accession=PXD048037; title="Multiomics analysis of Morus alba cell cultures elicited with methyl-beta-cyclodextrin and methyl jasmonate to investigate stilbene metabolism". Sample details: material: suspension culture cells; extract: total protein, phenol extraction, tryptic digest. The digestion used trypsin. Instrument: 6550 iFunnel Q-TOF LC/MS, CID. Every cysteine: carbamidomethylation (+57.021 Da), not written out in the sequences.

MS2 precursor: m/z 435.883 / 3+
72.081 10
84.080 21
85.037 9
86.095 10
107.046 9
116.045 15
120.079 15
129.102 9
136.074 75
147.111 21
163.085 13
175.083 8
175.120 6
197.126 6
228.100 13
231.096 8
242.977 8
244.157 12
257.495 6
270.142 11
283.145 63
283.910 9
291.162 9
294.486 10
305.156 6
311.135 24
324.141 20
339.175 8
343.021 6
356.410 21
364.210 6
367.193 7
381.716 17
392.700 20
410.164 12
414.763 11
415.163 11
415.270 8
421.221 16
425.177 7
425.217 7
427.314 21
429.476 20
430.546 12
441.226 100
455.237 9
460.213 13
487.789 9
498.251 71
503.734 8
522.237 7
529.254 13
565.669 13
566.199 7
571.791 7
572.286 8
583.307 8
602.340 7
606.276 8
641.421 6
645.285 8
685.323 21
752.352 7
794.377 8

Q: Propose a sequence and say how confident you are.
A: YFNPVGAHESGK
Chance of being right: 90%
Alternative assignments: none

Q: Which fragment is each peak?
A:
| m/z | ion |
|---|---|
| 147.11 | y1+ |
| 291.16 | y3+ |
| 685.32 | y7+ |
| 392.70 | y8++ |
| 441.23 | y9++ |
| 294.49 | y9+++ |
| 498.25 | y10++ |
| 571.79 | y11++ |
| 311.14 | b2+ |
| 425.18 | b3+ |
| 522.24 | b4+ |
| 129.10 | y1-H2O+ |
| 283.15 | a2+ |
| 197.13 | PV internal |
| 72.08 | imm(V) |
| 84.08 | imm(K-NH3) |
| 120.08 | imm(F) |
| 136.07 | imm(Y) |